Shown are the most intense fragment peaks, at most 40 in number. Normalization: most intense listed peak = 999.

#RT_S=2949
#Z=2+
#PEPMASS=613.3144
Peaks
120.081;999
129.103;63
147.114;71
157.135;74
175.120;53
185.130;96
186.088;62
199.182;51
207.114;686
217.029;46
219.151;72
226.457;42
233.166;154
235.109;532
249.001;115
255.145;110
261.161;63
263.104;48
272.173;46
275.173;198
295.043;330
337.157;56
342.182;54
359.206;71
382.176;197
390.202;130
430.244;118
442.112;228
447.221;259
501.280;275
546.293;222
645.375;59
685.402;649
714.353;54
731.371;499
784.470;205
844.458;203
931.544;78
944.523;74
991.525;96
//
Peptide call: SFFLGQVGN[Deamidated]GAK (almost certain)
Modifications: deamidation on N9; Chemical formula: C56H84N14O17; Calculated monoisotopic mass: 1224.6139 Da; Bonds covered: 8 of 11; Precursor neutral mass: 1224.614 Da
Assigned peaks:
y1	147.114
y3	275.173
y4	390.202
y5	447.221
y6	546.293
y8	731.371
y9	844.458
y10	991.525
b2	235.109
b3	382.176
y1-H2O	129.103
y8-NH3	714.353
a2	207.114
internal-GQ	186.088
internal-FL-CO	233.166
internal-FL	261.161
internal-GQVG	342.182
imm(F)	120.081

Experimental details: Digestion was done with trypsin. MS2 fragmentation method: HCD.